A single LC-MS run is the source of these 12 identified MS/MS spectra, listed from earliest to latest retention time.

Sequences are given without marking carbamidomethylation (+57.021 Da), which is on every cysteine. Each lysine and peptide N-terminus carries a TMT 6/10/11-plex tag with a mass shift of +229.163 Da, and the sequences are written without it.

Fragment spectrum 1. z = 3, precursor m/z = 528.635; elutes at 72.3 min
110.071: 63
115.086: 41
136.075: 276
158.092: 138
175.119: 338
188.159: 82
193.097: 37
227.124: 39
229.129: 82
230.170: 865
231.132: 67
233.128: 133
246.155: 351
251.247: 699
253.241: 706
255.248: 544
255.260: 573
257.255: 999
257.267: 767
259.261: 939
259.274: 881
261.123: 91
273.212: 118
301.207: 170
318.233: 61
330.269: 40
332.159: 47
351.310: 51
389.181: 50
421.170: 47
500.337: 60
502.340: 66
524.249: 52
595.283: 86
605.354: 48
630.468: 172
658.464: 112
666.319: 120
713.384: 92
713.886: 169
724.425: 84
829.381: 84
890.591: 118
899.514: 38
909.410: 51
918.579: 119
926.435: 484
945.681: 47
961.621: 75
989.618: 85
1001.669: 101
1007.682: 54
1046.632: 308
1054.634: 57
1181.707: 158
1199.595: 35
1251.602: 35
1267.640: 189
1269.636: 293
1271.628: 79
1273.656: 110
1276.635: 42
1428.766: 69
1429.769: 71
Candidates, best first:
- AKPYAGYEAR: 99%
Formula: C67[13C]8H116N16[15N]2O19
Cleavages seen: 9 of 9
From protein: Uncharacterized protein (MGAL_10B087231, A0A8B6E4C1)
Location: 209-218
Precursor neutral mass: 1582.883 Da
Residues the ladder does not order: none
Marked peaks: [(136.075, "imm. Y"), (158.092, "y1-NH3"), (175.119, "y1"), (229.129, "y2-NH3"), (230.170, "whole tag"), (246.155, "y2"), (261.123, "y4-NH3++"), (273.212, "a1"), (301.207, "b1"), (332.159, "int(PYA)"), (389.181, "int(PYAG)"), (421.170, "int(AGYE)"), (595.283, "y5"), (605.354, "b7++"), (630.468, "a2"), (658.464, "b2"), (666.319, "y6"), (829.381, "y7"), (909.410, "y8-NH3"), (918.579, "b4"), (926.435, "y8"), (961.621, "a5"), (989.618, "b5"), (1046.632, "b6")]

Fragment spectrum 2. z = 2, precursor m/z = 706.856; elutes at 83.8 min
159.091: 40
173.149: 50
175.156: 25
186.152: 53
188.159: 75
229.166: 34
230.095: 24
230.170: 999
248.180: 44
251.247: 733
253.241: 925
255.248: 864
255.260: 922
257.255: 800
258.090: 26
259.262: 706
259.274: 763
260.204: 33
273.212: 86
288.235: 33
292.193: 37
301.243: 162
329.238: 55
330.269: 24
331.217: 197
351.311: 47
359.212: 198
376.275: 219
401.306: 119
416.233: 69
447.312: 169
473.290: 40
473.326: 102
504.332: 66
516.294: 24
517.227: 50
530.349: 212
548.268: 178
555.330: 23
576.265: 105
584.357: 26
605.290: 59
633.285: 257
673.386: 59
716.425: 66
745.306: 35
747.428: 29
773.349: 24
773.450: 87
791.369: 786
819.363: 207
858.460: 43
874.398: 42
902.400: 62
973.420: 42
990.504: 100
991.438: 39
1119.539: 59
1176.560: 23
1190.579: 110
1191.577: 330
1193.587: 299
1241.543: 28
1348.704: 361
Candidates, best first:
- EGCGWM[Oxidation]AK: 90%
Formula: C55[13C]8H99N13[15N]2O17S2
Cleavages seen: 7 of 7
From protein: NADH dehydrogenase [ubiquinone] flavoprotein 1, mitochondrial (MGAL_10B050832, A0A8B6BFI3)
Location: 392-399
Precursor neutral mass: 1411.697 Da
Residues the ladder does not order: none
Marked peaks: [(159.091, "imm. W"), (230.170, "whole tag"), (331.217, "a1"), (359.212, "b1"), (376.275, "y1"), (416.233, "b2"), (447.312, "y2"), (530.349, "y3-CH4SO"), (548.268, "a3"), (576.265, "b3"), (605.290, "a4"), (633.285, "b4"), (716.425, "y4-CH4SO"), (773.450, "y5-CH4SO"), (791.369, "a5"), (819.363, "b5"), (902.400, "b6-CH4SO"), (990.504, "y7-CH4SO")]

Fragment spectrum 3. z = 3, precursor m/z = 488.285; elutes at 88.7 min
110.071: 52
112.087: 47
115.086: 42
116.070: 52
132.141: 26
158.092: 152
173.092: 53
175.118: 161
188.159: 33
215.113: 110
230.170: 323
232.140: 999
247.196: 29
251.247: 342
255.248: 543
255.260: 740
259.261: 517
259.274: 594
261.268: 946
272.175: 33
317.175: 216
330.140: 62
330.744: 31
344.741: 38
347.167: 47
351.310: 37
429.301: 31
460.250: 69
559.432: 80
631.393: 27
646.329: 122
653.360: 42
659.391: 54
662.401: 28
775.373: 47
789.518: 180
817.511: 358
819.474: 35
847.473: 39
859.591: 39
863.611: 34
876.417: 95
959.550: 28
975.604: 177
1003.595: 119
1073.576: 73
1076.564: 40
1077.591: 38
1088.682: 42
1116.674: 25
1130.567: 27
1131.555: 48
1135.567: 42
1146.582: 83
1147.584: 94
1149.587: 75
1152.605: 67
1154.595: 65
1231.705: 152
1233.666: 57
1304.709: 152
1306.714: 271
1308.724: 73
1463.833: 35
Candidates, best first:
- KTEWLDGR: 99%
Formula: C60[13C]8H109N15[15N]2O18
Cleavages seen: 7 of 7
From protein: Peptidyl-prolyl cis-trans isomerase (MGAL_10B022338, A0A8B6C6Z2)
Location: 146-153
Precursor neutral mass: 1461.833 Da
Residues the ladder does not order: none
Marked peaks: [(112.087, "imm. R-NH3"), (158.092, "y1-NH3"), (175.118, "y1"), (215.113, "y2-NH3"), (230.170, "whole tag"), (232.140, "y2"), (330.140, "y3-NH3"), (344.741, "b2++"), (347.167, "y3"), (460.250, "y4"), (559.432, "a1"), (646.329, "y5"), (775.373, "y6"), (789.518, "a3"), (817.511, "b3"), (876.417, "y7"), (975.604, "a4"), (1003.595, "b4"), (1088.682, "a5"), (1116.674, "b5"), (1231.705, "b6")]

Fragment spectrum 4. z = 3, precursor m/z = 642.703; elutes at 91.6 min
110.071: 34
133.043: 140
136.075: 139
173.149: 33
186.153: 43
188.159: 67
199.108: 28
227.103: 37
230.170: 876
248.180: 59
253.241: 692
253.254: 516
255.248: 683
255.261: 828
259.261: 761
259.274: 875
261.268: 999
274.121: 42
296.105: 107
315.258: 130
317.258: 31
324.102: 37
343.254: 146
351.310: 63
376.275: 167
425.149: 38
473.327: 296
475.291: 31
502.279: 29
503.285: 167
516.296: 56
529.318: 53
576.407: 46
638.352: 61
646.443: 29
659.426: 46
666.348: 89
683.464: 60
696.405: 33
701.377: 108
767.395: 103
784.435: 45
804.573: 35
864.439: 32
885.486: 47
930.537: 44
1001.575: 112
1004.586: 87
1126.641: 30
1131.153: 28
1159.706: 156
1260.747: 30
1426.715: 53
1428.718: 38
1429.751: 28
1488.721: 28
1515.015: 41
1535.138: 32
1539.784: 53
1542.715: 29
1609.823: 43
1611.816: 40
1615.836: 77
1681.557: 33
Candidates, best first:
- ICYTPEEAKK: 90%
Formula: C78[13C]12H147N16[15N]3O24S
Cleavages seen: 6 of 9
From protein: Succinate--CoA ligase [ADP-forming] subunit beta, mitochondrial (MGAL_10B061959, A0A8B6DSZ3)
Location: 130-139
Precursor neutral mass: 1925.087 Da
Residues the ladder does not order: P5-E7, A8-K9
Marked peaks: [(133.043, "imm. C(cam)"), (136.075, "imm. Y"), (230.170, "whole tag"), (315.258, "a1"), (343.254, "b1"), (376.275, "y1"), (475.291, "a2"), (503.285, "b2"), (638.352, "a3"), (666.348, "b3"), (767.395, "b4"), (804.573, "y3"), (1159.706, "y6"), (1260.747, "y7")]

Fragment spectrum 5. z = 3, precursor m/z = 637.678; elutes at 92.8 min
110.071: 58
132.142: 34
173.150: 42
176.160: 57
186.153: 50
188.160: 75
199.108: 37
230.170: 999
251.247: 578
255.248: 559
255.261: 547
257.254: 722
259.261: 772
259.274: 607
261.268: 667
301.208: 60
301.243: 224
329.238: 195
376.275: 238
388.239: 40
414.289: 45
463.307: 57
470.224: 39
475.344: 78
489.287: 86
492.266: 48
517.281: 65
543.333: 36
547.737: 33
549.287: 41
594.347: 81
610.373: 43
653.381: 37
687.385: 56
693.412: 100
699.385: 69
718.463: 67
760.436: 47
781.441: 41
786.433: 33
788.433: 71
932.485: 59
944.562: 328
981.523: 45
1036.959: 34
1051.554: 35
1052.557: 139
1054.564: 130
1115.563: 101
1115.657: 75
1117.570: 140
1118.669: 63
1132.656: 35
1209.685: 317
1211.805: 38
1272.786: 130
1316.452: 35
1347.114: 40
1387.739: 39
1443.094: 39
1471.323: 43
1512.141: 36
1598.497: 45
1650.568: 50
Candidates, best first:
- AIESGTSGQSAVMSK: 90%
Formula: C74[13C]8H141N19[15N]2O28S
Cleavages seen: 10 of 14
From protein: NADH dehydrogenase [ubiquinone] 1 alpha subcomplex subunit 7 (MGAL_10B045738, A0A8B6BVV8)
Location: 54-68
Precursor neutral mass: 1910.012 Da
Residues the ladder does not order: S4-G5, S7-G8, Q9-A11
Marked peaks: [(230.170, "whole tag"), (301.208, "b1"), (376.275, "y1"), (414.289, "b2"), (463.307, "y2"), (543.333, "b3"), (594.347, "y3"), (687.385, "b5"), (693.412, "y4"), (760.436, "a6"), (788.433, "b6"), (932.485, "b8")]

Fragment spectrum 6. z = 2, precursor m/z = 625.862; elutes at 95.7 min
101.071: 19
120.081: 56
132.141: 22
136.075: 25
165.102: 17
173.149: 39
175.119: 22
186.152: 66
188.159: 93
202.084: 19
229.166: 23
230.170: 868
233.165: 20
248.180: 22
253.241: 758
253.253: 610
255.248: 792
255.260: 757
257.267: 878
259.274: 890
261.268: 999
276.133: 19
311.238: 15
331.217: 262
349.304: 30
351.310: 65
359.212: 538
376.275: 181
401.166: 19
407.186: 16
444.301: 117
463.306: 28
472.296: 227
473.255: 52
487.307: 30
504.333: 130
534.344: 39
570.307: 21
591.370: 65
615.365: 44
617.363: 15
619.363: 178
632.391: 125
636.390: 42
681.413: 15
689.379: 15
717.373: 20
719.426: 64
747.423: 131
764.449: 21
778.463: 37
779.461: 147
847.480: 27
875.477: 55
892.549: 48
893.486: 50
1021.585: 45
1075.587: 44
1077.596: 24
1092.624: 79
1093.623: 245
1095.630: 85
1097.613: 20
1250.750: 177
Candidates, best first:
- ENPFASK: 90%
Formula: C51[13C]8H93N11[15N]2O16
Cleavages seen: 6 of 6
From protein: Origin recognition complex subunit 1 (MGAL_10B021862, A0A8B6DTD1)
Location: 852-858
Precursor neutral mass: 1249.709 Da
Residues the ladder does not order: none
Marked peaks: [(120.081, "imm. F"), (230.170, "whole tag"), (331.217, "a1"), (359.212, "b1"), (376.275, "y1"), (463.306, "y2"), (473.255, "b2"), (534.344, "y3"), (570.307, "b3"), (681.413, "y4"), (689.379, "a4"), (717.373, "b4"), (778.463, "y5"), (875.477, "y6-NH3")]

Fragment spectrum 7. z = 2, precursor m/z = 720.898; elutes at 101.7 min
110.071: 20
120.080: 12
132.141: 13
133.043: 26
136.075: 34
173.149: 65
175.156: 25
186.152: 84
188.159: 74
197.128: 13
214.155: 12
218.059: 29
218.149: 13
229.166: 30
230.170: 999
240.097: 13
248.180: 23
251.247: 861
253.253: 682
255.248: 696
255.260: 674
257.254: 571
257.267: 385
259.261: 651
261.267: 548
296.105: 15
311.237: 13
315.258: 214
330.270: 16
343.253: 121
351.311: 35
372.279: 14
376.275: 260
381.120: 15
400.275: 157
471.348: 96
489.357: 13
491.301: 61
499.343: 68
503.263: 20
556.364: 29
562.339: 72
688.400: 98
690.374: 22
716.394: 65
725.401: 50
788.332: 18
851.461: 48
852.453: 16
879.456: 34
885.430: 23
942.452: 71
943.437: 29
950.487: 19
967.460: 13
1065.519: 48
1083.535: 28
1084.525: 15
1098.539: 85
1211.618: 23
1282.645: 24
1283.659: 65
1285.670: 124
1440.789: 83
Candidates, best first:
- IGVGCYADK: 99%
Formula: C58[13C]8H107N13[15N]2O18S
Cleavages seen: 8 of 8
Precursor neutral mass: 1439.781 Da
Residues the ladder does not order: none
Marked peaks: [(133.043, "imm. C(cam)"), (136.075, "imm. Y"), (230.170, "whole tag"), (315.258, "a1"), (343.253, "b1"), (372.279, "a2"), (376.275, "y1"), (400.275, "b2"), (471.348, "a3"), (491.301, "y2"), (499.343, "b3"), (556.364, "b4"), (562.339, "y3"), (688.400, "a5"), (716.394, "b5"), (725.401, "y4"), (851.461, "a6"), (879.456, "b6"), (885.430, "y5"), (942.452, "y6"), (950.487, "b7"), (1065.519, "b8"), (1098.539, "y8"), (1440.789, "precursor")]

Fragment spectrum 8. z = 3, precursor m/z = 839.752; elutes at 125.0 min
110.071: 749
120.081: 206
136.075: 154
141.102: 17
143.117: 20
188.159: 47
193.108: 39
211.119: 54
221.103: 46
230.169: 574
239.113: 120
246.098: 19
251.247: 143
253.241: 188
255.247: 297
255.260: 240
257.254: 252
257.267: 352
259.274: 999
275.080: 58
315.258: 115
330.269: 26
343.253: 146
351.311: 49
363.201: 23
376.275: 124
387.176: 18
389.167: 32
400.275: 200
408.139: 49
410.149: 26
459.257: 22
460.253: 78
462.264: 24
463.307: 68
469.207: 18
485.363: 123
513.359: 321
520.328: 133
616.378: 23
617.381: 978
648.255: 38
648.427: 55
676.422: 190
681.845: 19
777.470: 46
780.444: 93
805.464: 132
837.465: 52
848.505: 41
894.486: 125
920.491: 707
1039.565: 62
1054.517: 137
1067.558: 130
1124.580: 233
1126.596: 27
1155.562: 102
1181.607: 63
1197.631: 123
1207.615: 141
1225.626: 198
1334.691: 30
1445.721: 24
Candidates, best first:
- LGIYEDFGTHTCGGYPGSK: 99%
Formula: C107[13C]8H171N25[15N]2O34S
Cleavages seen: 18 of 18
From protein: Alpha-galactosidase (MGAL_10B003662, A0A8B6CG44)
Location: 152-170
Precursor neutral mass: 2516.234 Da
Residues the ladder does not order: none
Marked peaks: [(110.071, "imm. H"), (120.081, "imm. F"), (136.075, "imm. Y"), (211.119, "int(TH-CO)"), (221.103, "int(TH-H2O)"), (230.169, "whole tag"), (239.113, "int(TH)"), (275.080, "int(CGG)"), (315.258, "a1"), (343.253, "b1"), (376.275, "y1"), (400.275, "b2"), (408.139, "int(YED)"), (463.307, "y2"), (485.363, "a3"), (513.359, "b3"), (520.328, "y3"), (617.381, "y4"), (648.427, "a4"), (676.422, "b4"), (681.845, "b10++"), (777.470, "a5"), (780.444, "y5"), (805.464, "b5"), (837.465, "y6"), (894.486, "y7"), (920.491, "b6"), (1039.565, "a7"), (1054.517, "y8"), (1067.558, "b7"), (1124.580, "b8"), (1155.562, "y9"), (1197.631, "a9"), (1207.615, "b9-H2O"), (1225.626, "b9"), (1445.721, "b11-H2O")]

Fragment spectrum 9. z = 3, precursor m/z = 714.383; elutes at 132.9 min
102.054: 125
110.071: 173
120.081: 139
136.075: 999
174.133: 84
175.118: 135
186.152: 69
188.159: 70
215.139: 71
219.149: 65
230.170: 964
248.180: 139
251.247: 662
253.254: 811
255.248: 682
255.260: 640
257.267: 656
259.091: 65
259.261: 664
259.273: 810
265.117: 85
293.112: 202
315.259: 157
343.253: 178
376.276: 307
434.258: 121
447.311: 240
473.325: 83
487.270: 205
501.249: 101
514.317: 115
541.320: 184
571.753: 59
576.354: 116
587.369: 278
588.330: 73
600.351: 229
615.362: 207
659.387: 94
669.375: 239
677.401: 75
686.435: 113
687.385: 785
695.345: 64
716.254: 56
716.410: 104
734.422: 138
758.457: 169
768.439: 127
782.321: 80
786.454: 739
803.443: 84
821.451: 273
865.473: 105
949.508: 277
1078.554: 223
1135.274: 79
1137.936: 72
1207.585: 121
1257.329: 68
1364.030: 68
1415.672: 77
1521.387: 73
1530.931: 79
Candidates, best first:
- EQLSVYEELSGTEAK: 99%
Formula: C88[13C]8H155N19[15N]2O33
Cleavages seen: 12 of 14
From protein: Vitellogenin (MGAL_10B083961, A0A8B6F3S5)
Location: 92-106
Precursor neutral mass: 2140.127 Da
Residues the ladder does not order: E1-Q2, E8-L9
Marked peaks: [(102.054, "imm. E"), (136.075, "imm. Y"), (230.170, "whole tag"), (376.276, "y1"), (447.311, "y2"), (487.270, "b2"), (576.354, "y3"), (600.351, "b3"), (659.387, "y4-H2O"), (669.375, "b4-H2O"), (677.401, "y4"), (687.385, "b4"), (716.410, "y5-H2O"), (734.422, "y5"), (758.457, "a5"), (768.439, "b5-H2O"), (786.454, "b5"), (803.443, "y6-H2O"), (821.451, "y6"), (949.508, "b6"), (1078.554, "b7")]

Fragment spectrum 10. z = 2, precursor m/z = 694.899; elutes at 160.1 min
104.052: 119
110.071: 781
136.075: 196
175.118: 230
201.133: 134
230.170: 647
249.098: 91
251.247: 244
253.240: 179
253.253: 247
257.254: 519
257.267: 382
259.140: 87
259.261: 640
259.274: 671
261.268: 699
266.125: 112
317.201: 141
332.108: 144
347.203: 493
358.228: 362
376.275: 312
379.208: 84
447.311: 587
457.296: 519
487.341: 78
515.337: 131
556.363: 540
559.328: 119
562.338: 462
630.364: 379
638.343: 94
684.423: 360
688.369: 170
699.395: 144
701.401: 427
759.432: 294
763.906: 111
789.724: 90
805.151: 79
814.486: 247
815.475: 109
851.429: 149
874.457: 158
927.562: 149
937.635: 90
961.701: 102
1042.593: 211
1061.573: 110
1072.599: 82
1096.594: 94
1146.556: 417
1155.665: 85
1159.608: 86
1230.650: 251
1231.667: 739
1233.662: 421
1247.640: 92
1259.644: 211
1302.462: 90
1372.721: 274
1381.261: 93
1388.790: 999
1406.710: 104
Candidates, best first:
- SVVDAILDATR: 99%
Formula: C57[13C]4H106N15[15N]O20
Cleavages seen: 8 of 10
From protein: Calnexin (MGAL_10B072032, A0A8B6EZG2)
Location: 283-293
Precursor neutral mass: 1387.783 Da
Residues the ladder does not order: A9-T10
Marked peaks: [(175.118, "y1"), (230.170, "whole tag"), (259.140, "y2-NH3"), (317.201, "b1"), (347.203, "y3"), (487.341, "a3"), (515.337, "b3"), (630.364, "b4"), (701.401, "b5"), (759.432, "y7"), (814.486, "b6"), (874.457, "y8"), (927.562, "b7"), (1042.593, "b8"), (1072.599, "y10"), (1388.790, "precursor")]

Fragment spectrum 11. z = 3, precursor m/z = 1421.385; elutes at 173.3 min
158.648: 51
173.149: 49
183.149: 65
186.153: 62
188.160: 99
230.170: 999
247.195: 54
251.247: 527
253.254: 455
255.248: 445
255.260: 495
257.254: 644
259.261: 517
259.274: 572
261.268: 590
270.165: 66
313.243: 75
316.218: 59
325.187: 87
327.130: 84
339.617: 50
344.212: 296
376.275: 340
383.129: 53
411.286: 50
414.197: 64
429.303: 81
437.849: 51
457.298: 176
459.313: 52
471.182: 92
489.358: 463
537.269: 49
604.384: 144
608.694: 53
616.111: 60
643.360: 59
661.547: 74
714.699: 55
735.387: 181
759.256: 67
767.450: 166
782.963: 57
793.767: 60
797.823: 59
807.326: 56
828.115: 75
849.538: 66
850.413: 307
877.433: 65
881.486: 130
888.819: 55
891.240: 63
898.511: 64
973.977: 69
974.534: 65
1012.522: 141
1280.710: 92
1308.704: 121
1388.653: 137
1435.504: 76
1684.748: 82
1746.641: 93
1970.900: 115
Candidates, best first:
- NLYDDTKPINTELTVDPNDGSLDFNMNYDIK: 90%
Formula: C179[13C]12H296N41[15N]3O63S
Cleavages seen: 12 of 30
Precursor neutral mass: 4261.133 Da
Residues the ladder does not order: Y3-D4, T6-K7, P8-L22, D23-N25
Marked peaks: [(230.170, "whole tag"), (316.218, "a1"), (325.187, "int(PIN)"), (327.130, "int(DPN)"), (344.212, "b1"), (376.275, "y1"), (429.303, "a2"), (457.298, "b2"), (471.182, "int(PNDGS)"), (489.358, "y2"), (604.384, "y3"), (735.387, "b4"), (767.450, "y4"), (850.413, "b5"), (881.486, "y5"), (1012.522, "y6"), (1308.704, "b7"), (1388.653, "y9")]

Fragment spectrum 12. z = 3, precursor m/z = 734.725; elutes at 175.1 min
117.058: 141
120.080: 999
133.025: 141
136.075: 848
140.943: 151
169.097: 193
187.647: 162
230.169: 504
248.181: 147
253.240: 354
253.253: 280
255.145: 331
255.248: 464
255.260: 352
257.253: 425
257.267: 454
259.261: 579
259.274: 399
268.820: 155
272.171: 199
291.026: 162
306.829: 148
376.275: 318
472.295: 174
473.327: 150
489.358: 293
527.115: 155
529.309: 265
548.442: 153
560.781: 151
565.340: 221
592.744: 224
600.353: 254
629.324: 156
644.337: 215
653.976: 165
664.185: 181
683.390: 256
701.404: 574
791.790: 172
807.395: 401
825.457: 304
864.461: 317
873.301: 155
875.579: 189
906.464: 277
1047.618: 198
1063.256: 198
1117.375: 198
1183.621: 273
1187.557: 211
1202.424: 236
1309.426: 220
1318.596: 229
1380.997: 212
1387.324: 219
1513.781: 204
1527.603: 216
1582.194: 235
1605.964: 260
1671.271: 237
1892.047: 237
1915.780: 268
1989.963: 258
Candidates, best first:
- IEQTYFTALVYDTGVPR: 99%
Formula: C99[13C]4H157N22[15N]O30
Cleavages seen: 10 of 16
From protein: cellulase (MGAL_10B058072, A0A8B6CAT4)
Location: 1003-1019
Precursor neutral mass: 2201.153 Da
Residues the ladder does not order: I1-E2, F6-A8, T13-V15, P16-R17
Marked peaks: [(120.080, "imm. F"), (136.075, "imm. Y"), (230.169, "whole tag"), (255.145, "y2-NH3"), (272.171, "y2"), (472.295, "b2"), (529.309, "y5"), (600.353, "b3"), (644.337, "y6"), (683.390, "b4-H2O"), (701.404, "b4"), (807.395, "y7"), (864.461, "b5"), (906.464, "y8"), (1183.621, "b8")]

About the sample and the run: Species sampled: Mytilus galloprovincialis. Enzyme: trypsin. Recorded on LTQ Orbitrap Elite.